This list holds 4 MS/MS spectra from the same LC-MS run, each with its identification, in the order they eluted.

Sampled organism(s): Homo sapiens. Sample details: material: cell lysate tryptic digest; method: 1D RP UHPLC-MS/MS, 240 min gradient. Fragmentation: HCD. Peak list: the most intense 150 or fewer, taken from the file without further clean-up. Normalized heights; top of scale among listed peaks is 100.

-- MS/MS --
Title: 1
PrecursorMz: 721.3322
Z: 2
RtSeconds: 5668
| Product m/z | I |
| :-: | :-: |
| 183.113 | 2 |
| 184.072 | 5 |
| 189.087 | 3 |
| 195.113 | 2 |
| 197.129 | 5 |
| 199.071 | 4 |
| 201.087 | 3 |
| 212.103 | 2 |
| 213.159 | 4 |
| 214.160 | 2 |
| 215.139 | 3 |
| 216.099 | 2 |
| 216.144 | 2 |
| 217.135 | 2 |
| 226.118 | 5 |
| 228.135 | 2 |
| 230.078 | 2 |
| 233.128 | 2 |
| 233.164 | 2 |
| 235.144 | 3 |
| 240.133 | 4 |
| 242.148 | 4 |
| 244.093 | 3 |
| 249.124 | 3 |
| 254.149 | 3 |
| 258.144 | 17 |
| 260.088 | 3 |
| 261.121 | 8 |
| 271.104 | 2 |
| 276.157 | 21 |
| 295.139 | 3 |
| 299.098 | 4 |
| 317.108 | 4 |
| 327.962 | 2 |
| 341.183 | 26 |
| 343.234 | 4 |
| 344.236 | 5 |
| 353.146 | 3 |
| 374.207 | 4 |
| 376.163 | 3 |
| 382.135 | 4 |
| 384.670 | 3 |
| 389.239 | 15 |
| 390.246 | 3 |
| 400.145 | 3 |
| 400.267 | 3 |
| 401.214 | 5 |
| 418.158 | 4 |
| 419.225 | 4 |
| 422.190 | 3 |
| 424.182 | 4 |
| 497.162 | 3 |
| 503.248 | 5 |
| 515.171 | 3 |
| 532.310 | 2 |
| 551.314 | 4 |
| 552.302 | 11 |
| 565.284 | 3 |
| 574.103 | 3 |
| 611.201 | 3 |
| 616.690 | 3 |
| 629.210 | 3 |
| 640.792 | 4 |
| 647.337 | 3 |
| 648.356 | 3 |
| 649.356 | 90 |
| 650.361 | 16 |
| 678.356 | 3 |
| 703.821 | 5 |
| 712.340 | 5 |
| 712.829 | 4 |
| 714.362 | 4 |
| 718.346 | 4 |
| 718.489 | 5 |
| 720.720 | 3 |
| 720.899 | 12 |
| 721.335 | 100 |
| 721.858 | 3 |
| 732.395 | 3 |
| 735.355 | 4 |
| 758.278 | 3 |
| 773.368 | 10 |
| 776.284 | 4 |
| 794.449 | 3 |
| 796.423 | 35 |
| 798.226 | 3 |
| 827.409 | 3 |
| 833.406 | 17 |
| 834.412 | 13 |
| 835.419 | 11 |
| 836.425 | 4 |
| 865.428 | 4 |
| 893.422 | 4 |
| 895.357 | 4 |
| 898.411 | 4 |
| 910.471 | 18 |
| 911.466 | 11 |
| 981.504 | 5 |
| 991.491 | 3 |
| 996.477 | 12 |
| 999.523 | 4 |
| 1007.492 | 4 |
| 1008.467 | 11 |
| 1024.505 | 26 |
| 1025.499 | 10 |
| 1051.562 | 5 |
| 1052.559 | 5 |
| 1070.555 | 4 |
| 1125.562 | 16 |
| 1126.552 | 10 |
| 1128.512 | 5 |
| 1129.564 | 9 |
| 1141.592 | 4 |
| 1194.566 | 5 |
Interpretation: GSGDTNNFPYLEK, probability 99%
Precursor mass error: -1.6 ppm
Matched intensity: 52%
Matched peaks: 721.34 (prec²⁺); 649.36 (y5); 796.42 (y6); 1024.51 (y8); 276.16 (y2); 910.47 (y7); 258.14 (y2-H2O); 650.36 (y5 iso1); 1125.56 (y9); 389.24 (y3); 552.30 (y4); 261.12 (int. PY); 184.07 (b3-H2O); 503.25 (int. PYLE); 418.16 (b5); 317.11 (b4); 776.28 (b8-NH3); 1007.49 (y8-NH3); 374.21 (int. PYL); 712.83 (prec-NH3²⁺); 640.79 (y11-NH3²⁺); 299.10 (b4-H2O); 515.17 (b6-NH3); 390.25 (y3 iso1); 629.21 (b7-NH3); 376.16 (int. NNF); 400.15 (b5-H2O); 260.09 (int. SGD); 216.10 (int. TN); 233.13 (int. PY-CO)

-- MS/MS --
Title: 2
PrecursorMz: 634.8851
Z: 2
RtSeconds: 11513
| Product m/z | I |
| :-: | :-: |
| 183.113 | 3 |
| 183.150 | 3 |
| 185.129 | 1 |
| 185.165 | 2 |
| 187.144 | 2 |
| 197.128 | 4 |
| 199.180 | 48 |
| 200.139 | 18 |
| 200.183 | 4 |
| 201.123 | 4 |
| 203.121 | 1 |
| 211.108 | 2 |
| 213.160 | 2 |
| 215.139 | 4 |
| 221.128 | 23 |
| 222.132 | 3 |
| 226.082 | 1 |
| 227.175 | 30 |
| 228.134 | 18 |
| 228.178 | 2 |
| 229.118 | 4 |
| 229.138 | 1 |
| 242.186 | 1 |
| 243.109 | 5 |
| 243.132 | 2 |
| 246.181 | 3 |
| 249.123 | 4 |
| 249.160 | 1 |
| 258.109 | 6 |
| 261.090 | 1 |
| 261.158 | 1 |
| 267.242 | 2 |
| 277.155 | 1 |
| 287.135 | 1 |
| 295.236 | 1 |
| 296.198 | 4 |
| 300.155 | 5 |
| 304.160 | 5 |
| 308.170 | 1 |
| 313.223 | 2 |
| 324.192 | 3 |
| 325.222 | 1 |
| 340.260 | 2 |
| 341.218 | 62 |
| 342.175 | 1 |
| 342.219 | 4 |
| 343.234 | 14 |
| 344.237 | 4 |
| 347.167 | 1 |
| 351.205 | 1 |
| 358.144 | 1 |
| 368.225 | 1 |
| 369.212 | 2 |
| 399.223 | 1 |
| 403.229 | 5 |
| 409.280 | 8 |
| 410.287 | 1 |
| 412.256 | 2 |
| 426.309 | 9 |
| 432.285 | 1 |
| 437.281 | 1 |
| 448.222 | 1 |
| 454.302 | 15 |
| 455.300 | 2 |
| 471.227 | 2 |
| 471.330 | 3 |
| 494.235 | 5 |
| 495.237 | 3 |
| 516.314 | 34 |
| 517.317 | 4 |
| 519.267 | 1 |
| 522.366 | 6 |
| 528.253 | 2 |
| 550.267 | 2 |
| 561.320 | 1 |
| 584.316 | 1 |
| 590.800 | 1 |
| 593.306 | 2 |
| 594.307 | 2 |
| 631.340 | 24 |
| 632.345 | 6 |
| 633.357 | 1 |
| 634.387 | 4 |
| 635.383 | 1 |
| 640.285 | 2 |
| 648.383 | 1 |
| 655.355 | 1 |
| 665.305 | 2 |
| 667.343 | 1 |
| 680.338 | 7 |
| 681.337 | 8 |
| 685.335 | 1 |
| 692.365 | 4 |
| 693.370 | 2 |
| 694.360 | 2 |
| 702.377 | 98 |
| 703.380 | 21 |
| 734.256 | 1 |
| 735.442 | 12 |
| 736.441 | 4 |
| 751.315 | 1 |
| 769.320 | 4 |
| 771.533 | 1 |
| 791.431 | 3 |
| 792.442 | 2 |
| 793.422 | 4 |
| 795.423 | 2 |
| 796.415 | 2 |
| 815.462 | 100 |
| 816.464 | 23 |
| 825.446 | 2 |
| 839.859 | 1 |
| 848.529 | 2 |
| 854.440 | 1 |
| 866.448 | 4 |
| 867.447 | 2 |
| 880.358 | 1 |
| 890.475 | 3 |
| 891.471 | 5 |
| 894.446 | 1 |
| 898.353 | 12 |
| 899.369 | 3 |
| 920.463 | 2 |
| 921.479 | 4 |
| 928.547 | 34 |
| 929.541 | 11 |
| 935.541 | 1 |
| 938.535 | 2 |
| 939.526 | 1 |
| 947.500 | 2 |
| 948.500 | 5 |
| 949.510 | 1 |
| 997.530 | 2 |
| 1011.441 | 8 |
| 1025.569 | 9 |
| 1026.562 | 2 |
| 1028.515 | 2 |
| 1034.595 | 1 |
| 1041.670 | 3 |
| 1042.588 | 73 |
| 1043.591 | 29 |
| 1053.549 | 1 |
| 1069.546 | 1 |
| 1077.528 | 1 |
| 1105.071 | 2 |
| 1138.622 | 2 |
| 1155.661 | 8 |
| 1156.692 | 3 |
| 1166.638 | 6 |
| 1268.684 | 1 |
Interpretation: LLNLLADLVER, probability 99%
Precursor mass error: +4.5 ppm
Matched intensity: 70%
Matched peaks: 815.46 (y7); 702.38 (y6); 1042.59 (y9); 341.22 (b3); 199.18 (a2); 516.31 (y4); 928.55 (y8); 227.18 (b2); 1043.59 (y9 iso1); 631.34 (y5); 816.46 (y7 iso1); 703.38 (y6 iso1); 200.14 (int. LN-CO); 228.13 (int. LN); 454.30 (b4); 735.44 (b7-H2O); 1025.57 (y9-NH3); 426.31 (a4); 1155.66 (y10); 632.35 (y5 iso1); 403.23 (y3); 300.16 (int. LAD); 304.16 (y2); 342.22 (b3 iso1); 229.12 (int. DL); 736.44 (b7-H2O iso1); 517.32 (y4 iso1); 201.12 (int. DL-CO); 200.18 (a2 iso1); 324.19 (b3-NH3); 213.16 (int. LV); 185.17 (int. LV-CO); 313.22 (a3); 848.53 (b8-H2O); 228.18 (b2 iso1); 412.26 (int. NLLA); 185.13 (int. LA); 399.22 (int. ADLV); 287.14 (y2-NH3); 229.14 (int. LN iso1)

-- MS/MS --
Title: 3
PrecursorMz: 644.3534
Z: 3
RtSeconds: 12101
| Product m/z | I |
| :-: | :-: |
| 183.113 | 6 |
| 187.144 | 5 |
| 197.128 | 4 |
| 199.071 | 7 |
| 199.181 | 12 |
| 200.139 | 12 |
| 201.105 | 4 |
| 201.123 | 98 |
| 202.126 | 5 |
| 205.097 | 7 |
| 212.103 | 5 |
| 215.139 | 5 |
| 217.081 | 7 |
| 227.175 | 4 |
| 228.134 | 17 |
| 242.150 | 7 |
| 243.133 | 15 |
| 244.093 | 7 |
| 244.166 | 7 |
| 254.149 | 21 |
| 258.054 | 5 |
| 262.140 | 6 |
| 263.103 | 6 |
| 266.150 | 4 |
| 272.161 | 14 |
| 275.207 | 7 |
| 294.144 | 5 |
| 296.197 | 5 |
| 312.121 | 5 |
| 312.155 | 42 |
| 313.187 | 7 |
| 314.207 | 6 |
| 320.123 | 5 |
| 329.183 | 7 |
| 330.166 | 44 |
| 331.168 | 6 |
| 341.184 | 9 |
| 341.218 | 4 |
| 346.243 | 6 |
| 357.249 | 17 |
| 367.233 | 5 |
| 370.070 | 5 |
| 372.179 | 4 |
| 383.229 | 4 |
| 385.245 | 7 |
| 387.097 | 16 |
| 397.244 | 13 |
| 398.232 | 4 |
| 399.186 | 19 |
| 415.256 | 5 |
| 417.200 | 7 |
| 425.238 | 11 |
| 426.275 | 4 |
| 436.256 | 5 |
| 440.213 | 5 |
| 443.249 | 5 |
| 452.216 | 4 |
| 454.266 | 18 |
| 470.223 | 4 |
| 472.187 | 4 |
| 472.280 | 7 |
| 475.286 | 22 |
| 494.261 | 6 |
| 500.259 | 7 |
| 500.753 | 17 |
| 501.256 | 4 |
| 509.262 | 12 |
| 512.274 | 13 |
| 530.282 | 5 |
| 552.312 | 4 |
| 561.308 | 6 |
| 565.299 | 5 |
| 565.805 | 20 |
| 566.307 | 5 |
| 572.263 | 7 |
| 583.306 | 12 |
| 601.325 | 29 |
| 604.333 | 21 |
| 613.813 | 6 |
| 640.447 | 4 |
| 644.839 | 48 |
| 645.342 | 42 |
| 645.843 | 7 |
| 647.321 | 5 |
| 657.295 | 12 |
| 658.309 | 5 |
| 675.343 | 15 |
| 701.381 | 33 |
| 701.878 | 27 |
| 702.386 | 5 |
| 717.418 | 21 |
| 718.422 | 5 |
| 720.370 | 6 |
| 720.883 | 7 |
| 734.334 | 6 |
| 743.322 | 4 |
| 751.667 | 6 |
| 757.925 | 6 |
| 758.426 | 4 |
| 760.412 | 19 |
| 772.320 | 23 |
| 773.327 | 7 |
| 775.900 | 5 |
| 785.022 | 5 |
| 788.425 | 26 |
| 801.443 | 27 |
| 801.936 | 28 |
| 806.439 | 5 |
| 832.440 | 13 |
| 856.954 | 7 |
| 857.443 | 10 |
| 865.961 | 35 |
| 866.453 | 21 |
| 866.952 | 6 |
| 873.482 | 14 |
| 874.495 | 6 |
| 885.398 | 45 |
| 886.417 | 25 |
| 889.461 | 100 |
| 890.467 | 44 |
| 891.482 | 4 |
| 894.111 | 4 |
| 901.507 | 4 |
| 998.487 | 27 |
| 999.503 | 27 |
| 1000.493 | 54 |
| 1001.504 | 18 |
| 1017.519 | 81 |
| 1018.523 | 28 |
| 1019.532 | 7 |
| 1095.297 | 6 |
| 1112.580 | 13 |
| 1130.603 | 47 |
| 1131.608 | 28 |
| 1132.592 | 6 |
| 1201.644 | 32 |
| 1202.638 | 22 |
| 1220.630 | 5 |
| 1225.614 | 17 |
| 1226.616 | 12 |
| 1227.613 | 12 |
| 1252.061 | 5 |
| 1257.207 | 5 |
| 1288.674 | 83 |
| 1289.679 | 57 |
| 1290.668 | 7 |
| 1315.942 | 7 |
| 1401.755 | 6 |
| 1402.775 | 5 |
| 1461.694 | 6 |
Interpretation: SLESLISAIQGDIEEAKK, probability 99%
Precursor mass error: +6.5 ppm
Matched intensity: 61%
Matched peaks: 889.46 (y8); 201.12 (b2); 1288.67 (y12); 1017.52 (y9); 1289.68 (y12 iso1); 1000.49 (y9-NH3); 1130.60 (y10); 890.47 (y8 iso1); 330.17 (b3); 312.16 (b3-H2O); 865.96 (y16²⁺); 701.38 (y13²⁺); 1201.64 (y11); 601.33 (y11²⁺); 1018.52 (y9 iso1); 1131.61 (y10 iso1); 701.88 (y13²⁺ iso1); 999.50 (y9-H2O); 1202.64 (y11 iso1); 475.29 (y4); 254.15 (int. ISA-H2O); 604.33 (y5); 717.42 (y6); 565.81 (y10²⁺); 399.19 (b4-H2O); 1001.50 (y9-NH3 iso1); 500.75 (y9-NH3²⁺); 243.13 (int. LE); 272.16 (int. ISA); 832.44 (y7); 512.27 (b5-H2O); 199.18 (int. LI-CO); 200.14 (int. AK); 509.26 (y9²⁺); 857.44 (y16-NH3²⁺); 242.15 (int. IQ); 199.07 (int. ES-H2O); 500.26 (y9-H2O²⁺); 1019.53 (y9 iso2); 417.20 (b4); 217.08 (int. ES); 313.19 (int. AIQ); 385.25 (int. LISA); 856.95 (y16-H2O²⁺); 275.21 (y2); 329.18 (int. EAK); 757.93 (y14²⁺); 183.11 (b2-H2O); 1401.76 (y13); 331.17 (b3 iso1); 314.21 (int. SLI); 346.24 (y3); 530.28 (b5); 215.14 (int. LE-CO); 202.13 (b2 iso1); 443.25 (int. LESL); 296.20 (int. SLI-H2O); 718.42 (y6 iso1); 566.31 (y10²⁺ iso1); 702.39 (y13²⁺ iso2); 372.18 (int. IEE); 227.18 (int. LI); 758.43 (y14²⁺ iso1); 501.26 (y9-NH3²⁺ iso1)

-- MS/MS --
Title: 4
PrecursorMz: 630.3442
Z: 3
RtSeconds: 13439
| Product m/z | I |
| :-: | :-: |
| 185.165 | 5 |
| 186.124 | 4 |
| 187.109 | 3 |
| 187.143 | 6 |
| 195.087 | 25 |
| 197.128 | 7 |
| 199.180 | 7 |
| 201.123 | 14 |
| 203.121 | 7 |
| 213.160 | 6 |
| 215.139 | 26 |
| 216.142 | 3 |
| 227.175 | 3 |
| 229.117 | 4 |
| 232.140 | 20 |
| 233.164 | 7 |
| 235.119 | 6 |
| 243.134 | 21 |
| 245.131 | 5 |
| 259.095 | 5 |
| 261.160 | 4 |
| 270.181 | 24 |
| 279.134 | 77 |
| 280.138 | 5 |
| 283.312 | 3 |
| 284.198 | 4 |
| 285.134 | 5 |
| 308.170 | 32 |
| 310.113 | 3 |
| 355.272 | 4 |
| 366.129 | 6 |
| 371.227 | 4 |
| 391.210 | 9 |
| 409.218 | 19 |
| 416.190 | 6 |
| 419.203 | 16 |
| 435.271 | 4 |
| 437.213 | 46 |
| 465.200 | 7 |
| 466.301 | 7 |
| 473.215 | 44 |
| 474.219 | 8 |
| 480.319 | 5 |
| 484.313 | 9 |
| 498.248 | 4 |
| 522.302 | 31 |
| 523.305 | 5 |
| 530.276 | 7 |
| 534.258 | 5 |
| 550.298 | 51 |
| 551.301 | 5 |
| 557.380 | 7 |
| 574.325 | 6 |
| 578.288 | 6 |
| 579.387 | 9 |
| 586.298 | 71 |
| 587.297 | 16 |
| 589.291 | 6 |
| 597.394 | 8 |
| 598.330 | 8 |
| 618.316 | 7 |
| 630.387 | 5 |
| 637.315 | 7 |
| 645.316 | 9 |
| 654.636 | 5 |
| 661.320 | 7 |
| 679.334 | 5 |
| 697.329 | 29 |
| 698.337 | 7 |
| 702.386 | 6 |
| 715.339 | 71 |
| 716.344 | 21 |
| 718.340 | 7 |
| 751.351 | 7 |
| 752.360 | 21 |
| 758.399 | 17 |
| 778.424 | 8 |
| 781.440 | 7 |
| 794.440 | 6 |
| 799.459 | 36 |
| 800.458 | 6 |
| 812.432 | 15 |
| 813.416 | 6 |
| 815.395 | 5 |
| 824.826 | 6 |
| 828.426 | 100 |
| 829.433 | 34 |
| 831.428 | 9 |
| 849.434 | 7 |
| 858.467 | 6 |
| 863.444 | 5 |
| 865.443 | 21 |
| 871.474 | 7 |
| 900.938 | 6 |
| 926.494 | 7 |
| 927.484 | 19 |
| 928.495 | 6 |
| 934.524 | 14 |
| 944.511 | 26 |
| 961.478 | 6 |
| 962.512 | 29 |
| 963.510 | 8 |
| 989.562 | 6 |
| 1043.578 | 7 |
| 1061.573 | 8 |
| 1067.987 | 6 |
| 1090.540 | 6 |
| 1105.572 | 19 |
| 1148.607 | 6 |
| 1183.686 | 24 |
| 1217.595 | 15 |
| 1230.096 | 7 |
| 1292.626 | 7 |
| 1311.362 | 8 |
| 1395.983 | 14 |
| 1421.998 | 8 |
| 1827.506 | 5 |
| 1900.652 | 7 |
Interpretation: VGILTLSDYVLELGHPY, probability 99%
Precursor mass error: +6.6 ppm
Matched intensity: 61%
Matched peaks: 828.43 (y7); 279.13 (y2); 586.30 (y5); 715.34 (y6); 437.21 (int. ELGH); 473.22 (y4); 799.46 (b8); 829.43 (y7 iso1); 308.17 (int. LGH); 697.33 (y6-H2O); 962.51 (b9); 944.51 (b9-H2O); 215.14 (int. LT); 195.09 (int. GH); 270.18 (b3); 243.13 (int. LE); 716.34 (y6 iso1); 927.48 (y8); 587.30 (y5 iso1); 934.52 (a9); 201.12 (int. LS); 579.39 (b6-H2O); 484.31 (b5); 1061.57 (b10); 963.51 (b9 iso1); 597.39 (b6); 474.22 (y4 iso1); 1292.63 (y11); 466.30 (b5-H2O); 781.44 (b8-H2O); 465.20 (int. SDYV); 197.13 (int. LT-H2O); 698.34 (y6-H2O iso1); 1043.58 (b10-H2O); 199.18 (int. IL-CO); 928.50 (y8 iso1); 1090.54 (y9); 235.12 (int. HP); 213.16 (int. VL); 800.46 (b8 iso1); 416.19 (y3); 187.14 (int. LT-CO); 366.13 (int. SDY); 185.17 (int. VL-CO); 280.14 (y2 iso1); 284.20 (int. GIL); 216.14 (int. LT iso1); 227.18 (int. IL)